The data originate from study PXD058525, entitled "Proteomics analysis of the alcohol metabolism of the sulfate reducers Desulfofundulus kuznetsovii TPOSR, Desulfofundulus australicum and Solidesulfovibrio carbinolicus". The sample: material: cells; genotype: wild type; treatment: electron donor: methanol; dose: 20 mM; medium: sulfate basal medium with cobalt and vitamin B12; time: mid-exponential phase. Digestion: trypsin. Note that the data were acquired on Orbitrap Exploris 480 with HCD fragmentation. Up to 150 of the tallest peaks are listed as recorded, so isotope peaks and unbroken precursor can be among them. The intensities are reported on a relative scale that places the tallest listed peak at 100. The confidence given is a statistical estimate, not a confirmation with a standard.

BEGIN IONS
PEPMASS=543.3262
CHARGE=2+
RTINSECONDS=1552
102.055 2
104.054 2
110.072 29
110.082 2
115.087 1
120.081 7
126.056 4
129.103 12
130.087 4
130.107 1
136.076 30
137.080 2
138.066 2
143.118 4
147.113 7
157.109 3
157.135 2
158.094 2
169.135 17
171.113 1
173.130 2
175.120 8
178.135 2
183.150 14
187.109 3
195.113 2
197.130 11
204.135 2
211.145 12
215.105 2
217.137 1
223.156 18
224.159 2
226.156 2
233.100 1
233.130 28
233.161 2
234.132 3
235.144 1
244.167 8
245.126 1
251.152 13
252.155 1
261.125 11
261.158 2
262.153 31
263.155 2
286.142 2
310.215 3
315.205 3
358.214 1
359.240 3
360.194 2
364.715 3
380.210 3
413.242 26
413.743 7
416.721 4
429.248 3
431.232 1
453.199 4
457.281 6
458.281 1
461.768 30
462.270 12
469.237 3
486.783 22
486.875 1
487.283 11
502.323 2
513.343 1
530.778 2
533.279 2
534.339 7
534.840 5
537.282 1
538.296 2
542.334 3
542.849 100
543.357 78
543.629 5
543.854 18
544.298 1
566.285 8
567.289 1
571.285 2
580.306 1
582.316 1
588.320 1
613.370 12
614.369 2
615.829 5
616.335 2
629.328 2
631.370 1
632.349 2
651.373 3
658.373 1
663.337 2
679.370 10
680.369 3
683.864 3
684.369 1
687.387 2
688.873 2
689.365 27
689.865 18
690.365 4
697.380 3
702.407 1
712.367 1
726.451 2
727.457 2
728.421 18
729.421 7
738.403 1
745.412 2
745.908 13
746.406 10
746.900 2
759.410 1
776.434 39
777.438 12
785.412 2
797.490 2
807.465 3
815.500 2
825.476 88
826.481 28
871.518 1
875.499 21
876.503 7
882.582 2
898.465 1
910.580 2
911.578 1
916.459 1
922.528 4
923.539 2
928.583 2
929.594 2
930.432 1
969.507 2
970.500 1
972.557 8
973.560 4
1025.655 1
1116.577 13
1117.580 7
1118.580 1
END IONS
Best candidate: LPVYALNAPK (0.99)
Chemical formula: C52H84N12O13
Theoretical neutral mass: 1084.6281 Da
Mass error: +9.0 ppm
Precursor neutral mass: 1084.638 Da
Residues whose order the peaks leave open: A5-L6
Ions assigned:
y1	147.113
y2	244.167
y3	315.205
y4	429.248
y6	613.370
y7	776.434
y8	875.499
y9	972.557
y9++	486.783
b2	211.145
b3	310.215
y1-H2O	129.103
y1-NH3	130.087
y2-H2O	226.156
y7-NH3	759.410
y7-NH3++	380.210
a2	183.150
int PVY	360.194
int PVYA	431.232
imm. Y	136.076
y1-H2O iso1	130.107
imm. Y iso1	137.080
y9++ iso1	487.283
y6 iso1	614.369
y7 iso1	777.438
y8 iso1	876.503
y9 iso1	973.560
Apparently also in the isolation window: RLLITEALR/2 at m/z 542.85, with y1 175.120, y3 359.240, b6 726.451, b7 797.490, y7 815.500, b8 910.580, y8 928.583